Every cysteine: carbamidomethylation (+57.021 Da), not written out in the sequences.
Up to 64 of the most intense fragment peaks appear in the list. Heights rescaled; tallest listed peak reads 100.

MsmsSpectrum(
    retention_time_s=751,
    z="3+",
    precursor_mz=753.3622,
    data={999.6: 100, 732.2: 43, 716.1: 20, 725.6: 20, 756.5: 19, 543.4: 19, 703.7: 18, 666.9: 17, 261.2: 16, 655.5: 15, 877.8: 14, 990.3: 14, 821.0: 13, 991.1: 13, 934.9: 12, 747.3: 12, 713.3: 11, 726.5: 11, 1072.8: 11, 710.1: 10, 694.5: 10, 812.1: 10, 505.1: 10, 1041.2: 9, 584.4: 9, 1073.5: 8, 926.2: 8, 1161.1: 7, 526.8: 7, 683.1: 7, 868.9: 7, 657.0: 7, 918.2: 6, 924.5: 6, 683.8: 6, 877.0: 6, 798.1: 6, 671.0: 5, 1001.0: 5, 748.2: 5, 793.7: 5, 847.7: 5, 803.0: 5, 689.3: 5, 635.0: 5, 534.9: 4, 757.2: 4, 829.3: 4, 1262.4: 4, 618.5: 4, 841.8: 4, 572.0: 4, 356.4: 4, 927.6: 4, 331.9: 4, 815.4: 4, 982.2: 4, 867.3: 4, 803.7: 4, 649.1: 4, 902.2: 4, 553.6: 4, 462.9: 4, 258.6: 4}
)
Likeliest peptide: LM[Oxidation]EDLQSEEDKGNHQNKVK
Estimated confidence: confident
Other candidates: -
Precursor mass error: +0.1 ppm; Bonds covered: 9 of 18; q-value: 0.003; Protein: Myosin-4 (unc-54, P02566); Residues: 1015-1033
Explained peaks: 924.5 -> y8 | 462.9 -> y8(2+) | 526.8 -> y9(2+) | 584.4 -> y10(2+) | 713.3 -> y12(2+) | 821.0 -> y14(2+) | 877.8 -> y15(2+) | 934.9 -> y16(2+) | 999.6 -> y17(2+) | 666.9 -> y17(3+) | 1072.8 -> y18(2+) | 716.1 -> y18(3+) | 261.2 -> b2 | 812.1 -> y14-H2O(2+) | 926.2 -> y16-H2O(2+) | 815.4 -> b7-H2O | 505.1 -> b4 or y13(3+) | 747.3 -> precursor-H2O(3+)

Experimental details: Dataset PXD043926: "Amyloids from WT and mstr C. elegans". The sample material stems from Caenorhabditis elegans. Experimental condition: strain: N2; genotype: wild type; material: whole worms; time: young adult; extract: amyloid enrichment (water-recovered, NaCl-precipitated insoluble fraction). Proteins were subjected to digestion with trypsin. Setup: Orbitrap Fusion Lumos, HCD. Low-resolution MS/MS; allow 0.5 m/z on fragment masses.